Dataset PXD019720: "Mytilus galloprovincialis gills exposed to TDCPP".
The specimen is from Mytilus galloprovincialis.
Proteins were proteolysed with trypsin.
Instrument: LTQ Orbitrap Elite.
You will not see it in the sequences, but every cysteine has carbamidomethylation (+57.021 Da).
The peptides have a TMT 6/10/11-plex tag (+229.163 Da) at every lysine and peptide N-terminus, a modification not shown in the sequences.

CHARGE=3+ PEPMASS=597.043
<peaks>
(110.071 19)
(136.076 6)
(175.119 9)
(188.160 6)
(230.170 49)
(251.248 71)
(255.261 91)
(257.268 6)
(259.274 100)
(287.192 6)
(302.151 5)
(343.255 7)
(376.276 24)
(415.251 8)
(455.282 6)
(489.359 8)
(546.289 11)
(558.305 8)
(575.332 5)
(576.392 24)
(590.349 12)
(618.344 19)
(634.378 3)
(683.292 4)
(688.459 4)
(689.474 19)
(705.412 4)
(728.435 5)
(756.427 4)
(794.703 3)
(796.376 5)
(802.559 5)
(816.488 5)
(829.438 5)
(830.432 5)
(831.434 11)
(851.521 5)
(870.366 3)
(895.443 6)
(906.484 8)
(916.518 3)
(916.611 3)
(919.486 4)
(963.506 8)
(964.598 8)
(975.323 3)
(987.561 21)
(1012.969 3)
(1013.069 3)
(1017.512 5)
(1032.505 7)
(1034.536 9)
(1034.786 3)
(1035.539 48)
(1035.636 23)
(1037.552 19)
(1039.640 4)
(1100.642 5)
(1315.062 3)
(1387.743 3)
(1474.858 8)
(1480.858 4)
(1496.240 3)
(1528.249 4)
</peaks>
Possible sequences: {"KGNNDILSLK": "90%"}
Mods: only the fixed ones
Calculated monoisotopic mass: 1788.1078 Da
Explained intensity: 19%
Cleavages seen: 5 of 9
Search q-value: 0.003
Protein match: Laminin, beta 1 (MGAL_10B068290, A0A8B6D042)
Organism: Mytilus galloprovincialis
Order not fixed by the main ion series: K1-D5
Peaks accounted for: y1 376.276, y2 489.359, y3 576.392, y4 689.474, y5 802.559, b5 987.561, b6 1100.642, intact tag 230.170
Probably mixed in: GPAYPFGVR, charge 2, m/z 596.84; its peaks: y1 175.119, b3 455.282, y5 575.332, b4 618.344, y8 906.484, b7 919.486